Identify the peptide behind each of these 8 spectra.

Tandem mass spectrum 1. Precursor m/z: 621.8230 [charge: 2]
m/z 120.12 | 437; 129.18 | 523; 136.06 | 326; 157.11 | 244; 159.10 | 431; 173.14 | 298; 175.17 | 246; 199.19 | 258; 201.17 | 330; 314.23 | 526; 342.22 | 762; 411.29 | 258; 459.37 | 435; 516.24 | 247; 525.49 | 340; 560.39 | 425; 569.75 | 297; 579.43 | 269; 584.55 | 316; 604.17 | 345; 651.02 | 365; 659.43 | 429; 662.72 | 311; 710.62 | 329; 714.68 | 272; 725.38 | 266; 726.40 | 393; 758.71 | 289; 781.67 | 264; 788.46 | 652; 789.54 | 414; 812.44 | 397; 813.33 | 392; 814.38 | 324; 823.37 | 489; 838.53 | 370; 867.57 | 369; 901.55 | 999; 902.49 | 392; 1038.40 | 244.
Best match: LC[+125.0477]IEVTPQSK
Chance of being right: 90%
Species: Homo sapiens
Observed mass: 1241.631 Da
Peak annotations:
m/z 120.12 | 437 [none]; 129.18 | 523 [y1-H2O]; 136.06 | 326 [none]; 157.11 | 244 [none]; 159.10 | 431 [none]; 173.14 | 298 [none]; 175.17 | 246 [none]; 199.19 | 258 [none]; 201.17 | 330 [none]; 314.23 | 526 [a2]; 342.22 | 762 [b2]; 411.29 | 258 [none]; 459.37 | 435 [y4]; 516.24 | 247 [none]; 525.49 | 340 [none]; 560.39 | 425 [y5]; 569.75 | 297 [none]; 579.43 | 269 [none]; 584.55 | 316 [none]; 604.17 | 345 [none]; 651.02 | 365 [none]; 659.43 | 429 [y6]; 662.72 | 311 [none]; 710.62 | 329 [none]; 714.68 | 272 [none]; 725.38 | 266 [none]; 726.40 | 393 [none]; 758.71 | 289 [none]; 781.67 | 264 [none]; 788.46 | 652 [y7]; 789.54 | 414 [y7 iso1]; 812.44 | 397 [none]; 813.33 | 392 [none]; 814.38 | 324 [none]; 823.37 | 489 [none]; 838.53 | 370 [none]; 867.57 | 369 [none]; 901.55 | 999 [y8]; 902.49 | 392 [y8 iso1]; 1038.40 | 244 [none].

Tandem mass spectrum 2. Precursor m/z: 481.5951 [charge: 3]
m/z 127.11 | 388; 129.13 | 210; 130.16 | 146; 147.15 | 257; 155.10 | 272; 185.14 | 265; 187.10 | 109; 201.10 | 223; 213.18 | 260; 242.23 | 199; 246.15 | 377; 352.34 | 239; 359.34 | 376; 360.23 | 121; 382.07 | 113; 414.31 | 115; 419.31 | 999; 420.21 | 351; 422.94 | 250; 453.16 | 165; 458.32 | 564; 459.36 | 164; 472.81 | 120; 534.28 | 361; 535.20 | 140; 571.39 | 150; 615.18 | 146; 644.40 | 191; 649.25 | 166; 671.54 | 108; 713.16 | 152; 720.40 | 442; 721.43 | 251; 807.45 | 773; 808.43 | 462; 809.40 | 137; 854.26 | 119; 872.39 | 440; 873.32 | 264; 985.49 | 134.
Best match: TLHYEC[+125.0477]IVLVK
Chance of being right: 90%
Species: Homo sapiens
Observed mass: 1441.763 Da
Peak annotations:
m/z 127.11 | 388 [none]; 129.13 | 210 [y1-H2O]; 130.16 | 146 [none]; 147.15 | 257 [y1]; 155.10 | 272 [none]; 185.14 | 265 [none]; 187.10 | 109 [a2]; 201.10 | 223 [none]; 213.18 | 260 [none]; 242.23 | 199 [none]; 246.15 | 377 [y2]; 352.34 | 239 [b3]; 359.34 | 376 [y3]; 360.23 | 121 [y3 iso1]; 382.07 | 113 [none]; 414.31 | 115 [none]; 419.31 | 999 [none]; 420.21 | 351 [none]; 422.94 | 250 [none]; 453.16 | 165 [none]; 458.32 | 564 [y4]; 459.36 | 164 [y4 iso1]; 472.81 | 120 [none]; 534.28 | 361 [none]; 535.20 | 140 [none]; 571.39 | 150 [y5]; 615.18 | 146 [y9++]; 644.40 | 191 [b5]; 649.25 | 166 [b10++]; 671.54 | 108 [y10++]; 713.16 | 152 [none]; 720.40 | 442 [none]; 721.43 | 251 [none]; 807.45 | 773 [none]; 808.43 | 462 [none]; 809.40 | 137 [none]; 854.26 | 119 [none]; 872.39 | 440 [b6]; 873.32 | 264 [b6 iso1]; 985.49 | 134 [b7].

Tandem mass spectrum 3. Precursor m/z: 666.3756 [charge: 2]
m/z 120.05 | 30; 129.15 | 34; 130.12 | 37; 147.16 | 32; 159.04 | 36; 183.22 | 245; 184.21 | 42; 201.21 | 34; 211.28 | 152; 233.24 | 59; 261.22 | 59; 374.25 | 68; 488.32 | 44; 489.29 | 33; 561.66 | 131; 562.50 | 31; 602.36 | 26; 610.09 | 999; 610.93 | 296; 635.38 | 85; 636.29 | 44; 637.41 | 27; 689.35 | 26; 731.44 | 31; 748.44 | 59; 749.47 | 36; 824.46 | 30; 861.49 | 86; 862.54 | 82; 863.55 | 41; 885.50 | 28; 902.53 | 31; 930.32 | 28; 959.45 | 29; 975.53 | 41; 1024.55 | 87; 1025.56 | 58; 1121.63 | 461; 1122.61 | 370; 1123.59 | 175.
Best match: LPPYLIFC[+125.0477]IK
Chance of being right: 90%
Species: Homo sapiens
Observed mass: 1330.737 Da
Peak annotations:
m/z 120.05 | 30 [Imm-F]; 129.15 | 34 [y1-H2O]; 130.12 | 37 [y1-NH3]; 147.16 | 32 [y1]; 159.04 | 36 [none]; 183.22 | 245 [a2]; 184.21 | 42 [none]; 201.21 | 34 [none]; 211.28 | 152 [b2]; 233.24 | 59 [none]; 261.22 | 59 [none]; 374.25 | 68 [none]; 488.32 | 44 [y3]; 489.29 | 33 [none]; 561.66 | 131 [y8++]; 562.50 | 31 [none]; 602.36 | 26 [none]; 610.09 | 999 [y9++]; 610.93 | 296 [none]; 635.38 | 85 [y4]; 636.29 | 44 [y4 iso1]; 637.41 | 27 [none]; 689.35 | 26 [none]; 731.44 | 31 [y5-NH3]; 748.44 | 59 [y5]; 749.47 | 36 [y5 iso1]; 824.46 | 30 [none]; 861.49 | 86 [y6]; 862.54 | 82 [none]; 863.55 | 41 [none]; 885.50 | 28 [none]; 902.53 | 31 [none]; 930.32 | 28 [none]; 959.45 | 29 [none]; 975.53 | 41 [none]; 1024.55 | 87 [y7]; 1025.56 | 58 [y7 iso1]; 1121.63 | 461 [y8]; 1122.61 | 370 [y8 iso1]; 1123.59 | 175 [none].

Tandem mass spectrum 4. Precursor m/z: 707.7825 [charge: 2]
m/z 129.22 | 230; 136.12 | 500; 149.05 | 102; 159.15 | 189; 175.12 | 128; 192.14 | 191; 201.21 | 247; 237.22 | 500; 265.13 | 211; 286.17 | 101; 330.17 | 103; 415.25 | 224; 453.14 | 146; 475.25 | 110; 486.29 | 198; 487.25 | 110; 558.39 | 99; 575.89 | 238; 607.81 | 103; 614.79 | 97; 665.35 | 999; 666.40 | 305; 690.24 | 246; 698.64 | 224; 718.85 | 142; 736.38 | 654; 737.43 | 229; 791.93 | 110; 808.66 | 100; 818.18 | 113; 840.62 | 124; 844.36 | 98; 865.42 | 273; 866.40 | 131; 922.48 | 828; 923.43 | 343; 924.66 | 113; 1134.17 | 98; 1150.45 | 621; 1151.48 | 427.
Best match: YTC[+125.0477]GEAPDYDR
Chance of being right: 90%
Species: Homo sapiens
Observed mass: 1413.550 Da
Peak annotations:
m/z 129.22 | 230 [none]; 136.12 | 500 [none]; 149.05 | 102 [none]; 159.15 | 189 [none]; 175.12 | 128 [y1]; 192.14 | 191 [none]; 201.21 | 247 [none]; 237.22 | 500 [a2]; 265.13 | 211 [b2]; 286.17 | 101 [none]; 330.17 | 103 [none]; 415.25 | 224 [none]; 453.14 | 146 [y3]; 475.25 | 110 [b3-H2O]; 486.29 | 198 [none]; 487.25 | 110 [none]; 558.39 | 99 [none]; 575.89 | 238 [y9++]; 607.81 | 103 [none]; 614.79 | 97 [none]; 665.35 | 999 [y5]; 666.40 | 305 [y5 iso1]; 690.24 | 246 [none]; 698.64 | 224 [prec-H2O++]; 718.85 | 142 [none]; 736.38 | 654 [y6]; 737.43 | 229 [y6 iso1]; 791.93 | 110 [none]; 808.66 | 100 [none]; 818.18 | 113 [none]; 840.62 | 124 [none]; 844.36 | 98 [none]; 865.42 | 273 [y7]; 866.40 | 131 [y7 iso1]; 922.48 | 828 [y8]; 923.43 | 343 [y8 iso1]; 924.66 | 113 [none]; 1134.17 | 98 [none]; 1150.45 | 621 [y9]; 1151.48 | 427 [y9 iso1].

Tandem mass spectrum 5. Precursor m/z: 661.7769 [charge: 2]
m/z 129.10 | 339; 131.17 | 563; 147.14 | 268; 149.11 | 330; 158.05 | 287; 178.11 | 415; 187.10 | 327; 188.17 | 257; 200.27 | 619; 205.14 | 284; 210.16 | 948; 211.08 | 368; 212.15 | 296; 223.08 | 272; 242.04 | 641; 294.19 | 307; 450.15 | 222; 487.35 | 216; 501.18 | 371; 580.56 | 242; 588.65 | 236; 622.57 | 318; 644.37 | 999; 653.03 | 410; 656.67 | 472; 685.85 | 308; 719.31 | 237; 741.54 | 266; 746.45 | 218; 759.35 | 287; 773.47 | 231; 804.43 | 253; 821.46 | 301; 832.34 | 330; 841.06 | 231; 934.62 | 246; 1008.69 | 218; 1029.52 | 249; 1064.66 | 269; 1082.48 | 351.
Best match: YC[+125.0477]DHENAAFK
Chance of being right: 90%
Observed mass: 1321.539 Da
Peak annotations:
m/z 129.10 | 339 [y1-H2O]; 131.17 | 563 [none]; 147.14 | 268 [y1]; 149.11 | 330 [none]; 158.05 | 287 [none]; 178.11 | 415 [none]; 187.10 | 327 [none]; 188.17 | 257 [none]; 200.27 | 619 [none]; 205.14 | 284 [none]; 210.16 | 948 [none]; 211.08 | 368 [none]; 212.15 | 296 [none]; 223.08 | 272 [none]; 242.04 | 641 [none]; 294.19 | 307 [y2]; 450.15 | 222 [none]; 487.35 | 216 [none]; 501.18 | 371 [none]; 580.56 | 242 [y9++]; 588.65 | 236 [b9++]; 622.57 | 318 [none]; 644.37 | 999 [b4]; 653.03 | 410 [prec-H2O++]; 656.67 | 472 [none]; 685.85 | 308 [none]; 719.31 | 237 [none]; 741.54 | 266 [none]; 746.45 | 218 [none]; 759.35 | 287 [none]; 773.47 | 231 [b5]; 804.43 | 253 [none]; 821.46 | 301 [none]; 832.34 | 330 [none]; 841.06 | 231 [none]; 934.62 | 246 [none]; 1008.69 | 218 [none]; 1029.52 | 249 [b8]; 1064.66 | 269 [none]; 1082.48 | 351 [none].

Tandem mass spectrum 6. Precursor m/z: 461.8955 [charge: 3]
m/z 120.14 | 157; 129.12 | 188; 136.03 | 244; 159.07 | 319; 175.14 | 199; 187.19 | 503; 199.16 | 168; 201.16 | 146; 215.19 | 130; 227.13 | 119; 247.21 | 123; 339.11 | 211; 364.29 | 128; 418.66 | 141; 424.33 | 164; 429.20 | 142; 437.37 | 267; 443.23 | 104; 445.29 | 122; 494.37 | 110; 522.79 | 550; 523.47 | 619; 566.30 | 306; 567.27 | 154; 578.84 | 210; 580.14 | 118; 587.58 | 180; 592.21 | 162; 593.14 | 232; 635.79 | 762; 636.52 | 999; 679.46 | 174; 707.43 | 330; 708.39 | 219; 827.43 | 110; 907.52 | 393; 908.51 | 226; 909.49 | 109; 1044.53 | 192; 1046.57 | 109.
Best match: LPEHC[+125.0477]IEYVR
Chance of being right: 90%
Species: Homo sapiens
Observed mass: 1382.665 Da
Peak annotations:
m/z 120.14 | 157 [none]; 129.12 | 188 [none]; 136.03 | 244 [Imm-Y]; 159.07 | 319 [none]; 175.14 | 199 [y1]; 187.19 | 503 [none]; 199.16 | 168 [none]; 201.16 | 146 [none]; 215.19 | 130 [none]; 227.13 | 119 [none]; 247.21 | 123 [none]; 339.11 | 211 [none]; 364.29 | 128 [none]; 418.66 | 141 [none]; 424.33 | 164 [y9+++]; 429.20 | 142 [none]; 437.37 | 267 [y3]; 443.23 | 104 [none]; 445.29 | 122 [y6-H2O++]; 494.37 | 110 [none]; 522.79 | 550 [y7++]; 523.47 | 619 [none]; 566.30 | 306 [y4]; 567.27 | 154 [y4 iso1]; 578.84 | 210 [none]; 580.14 | 118 [none]; 587.58 | 180 [y8++]; 592.21 | 162 [none]; 593.14 | 232 [none]; 635.79 | 762 [y9++]; 636.52 | 999 [none]; 679.46 | 174 [y5]; 707.43 | 330 [none]; 708.39 | 219 [none]; 827.43 | 110 [none]; 907.52 | 393 [y6]; 908.51 | 226 [y6 iso1]; 909.49 | 109 [none]; 1044.53 | 192 [y7]; 1046.57 | 109 [none].

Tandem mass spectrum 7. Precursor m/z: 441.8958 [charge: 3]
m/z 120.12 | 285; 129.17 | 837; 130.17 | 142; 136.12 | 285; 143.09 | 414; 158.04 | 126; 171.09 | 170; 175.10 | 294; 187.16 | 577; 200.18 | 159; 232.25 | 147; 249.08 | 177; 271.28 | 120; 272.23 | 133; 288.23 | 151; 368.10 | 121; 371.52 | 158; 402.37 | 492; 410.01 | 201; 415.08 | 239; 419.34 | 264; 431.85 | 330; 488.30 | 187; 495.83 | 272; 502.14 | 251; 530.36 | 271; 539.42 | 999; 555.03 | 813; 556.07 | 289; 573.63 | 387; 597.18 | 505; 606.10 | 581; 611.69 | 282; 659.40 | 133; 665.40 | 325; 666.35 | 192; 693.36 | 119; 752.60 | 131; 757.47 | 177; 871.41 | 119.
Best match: IKFEM(+15.99)EQNLR
Chance of being right: 90%
Modifications: oxidation on M5
Backbone bonds with an ion: 6 of 9
Observed mass: 1322.666 Da
Peak annotations:
m/z 120.12 | 285 [Imm-F]; 129.17 | 837 [none]; 130.17 | 142 [none]; 136.12 | 285 [none]; 143.09 | 414 [none]; 158.04 | 126 [y1-NH3]; 171.09 | 170 [none]; 175.10 | 294 [y1]; 187.16 | 577 [none]; 200.18 | 159 [none]; 232.25 | 147 [none]; 249.08 | 177 [none]; 271.28 | 120 [y2-NH3]; 272.23 | 133 [none]; 288.23 | 151 [y2]; 368.10 | 121 [none]; 371.52 | 158 [none]; 402.37 | 492 [y3]; 410.01 | 201 [none]; 415.08 | 239 [none]; 419.34 | 264 [none]; 431.85 | 330 [none]; 488.30 | 187 [none]; 495.83 | 272 [none]; 502.14 | 251 [none]; 530.36 | 271 [y4]; 539.42 | 999 [none]; 555.03 | 813 [none]; 556.07 | 289 [none]; 573.63 | 387 [none]; 597.18 | 505 [none]; 606.10 | 581 [y9++]; 611.69 | 282 [none]; 659.40 | 133 [y5]; 665.40 | 325 [b5]; 666.35 | 192 [none]; 693.36 | 119 [none]; 752.60 | 131 [none]; 757.47 | 177 [none]; 871.41 | 119 [none].

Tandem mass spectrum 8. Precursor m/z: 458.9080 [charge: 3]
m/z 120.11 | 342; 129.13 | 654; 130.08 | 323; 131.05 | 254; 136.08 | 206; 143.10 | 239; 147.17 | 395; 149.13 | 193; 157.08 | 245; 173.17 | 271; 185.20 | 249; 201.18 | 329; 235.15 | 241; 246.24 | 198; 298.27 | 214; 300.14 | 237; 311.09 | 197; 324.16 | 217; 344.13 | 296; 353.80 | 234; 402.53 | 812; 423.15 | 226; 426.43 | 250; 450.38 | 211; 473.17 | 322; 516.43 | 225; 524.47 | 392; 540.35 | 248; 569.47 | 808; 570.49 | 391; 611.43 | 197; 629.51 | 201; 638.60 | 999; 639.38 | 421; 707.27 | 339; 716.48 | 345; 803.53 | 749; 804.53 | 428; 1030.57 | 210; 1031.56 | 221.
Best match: VC[+125.0477]DEPHPLLVK
Chance of being right: 90%
Species: Homo sapiens
Observed mass: 1373.702 Da
Peak annotations:
m/z 120.11 | 342 [none]; 129.13 | 654 [y1-H2O]; 130.08 | 323 [none]; 131.05 | 254 [none]; 136.08 | 206 [none]; 143.10 | 239 [none]; 147.17 | 395 [y1]; 149.13 | 193 [none]; 157.08 | 245 [none]; 173.17 | 271 [none]; 185.20 | 249 [none]; 201.18 | 329 [none]; 235.15 | 241 [none]; 246.24 | 198 [y2]; 298.27 | 214 [none]; 300.14 | 237 [a2]; 311.09 | 197 [none]; 324.16 | 217 [none]; 344.13 | 296 [none]; 353.80 | 234 [y6++]; 402.53 | 812 [y7++]; 423.15 | 226 [none]; 426.43 | 250 [none]; 450.38 | 211 [none]; 473.17 | 322 [none]; 516.43 | 225 [none]; 524.47 | 392 [y9++]; 540.35 | 248 [none]; 569.47 | 808 [y5]; 570.49 | 391 [y5 iso1]; 611.43 | 197 [none]; 629.51 | 201 [y10-H2O++]; 638.60 | 999 [y10++]; 639.38 | 421 [none]; 707.27 | 339 [none]; 716.48 | 345 [none]; 803.53 | 749 [y7]; 804.53 | 428 [y7 iso1]; 1030.57 | 210 [y9-NH3]; 1031.56 | 221 [none].

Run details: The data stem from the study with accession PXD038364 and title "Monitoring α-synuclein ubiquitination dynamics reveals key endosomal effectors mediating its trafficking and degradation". This one is from Homo sapiens. The digestion used trypsin. MS2 resolution: low (0.5 m/z tolerance).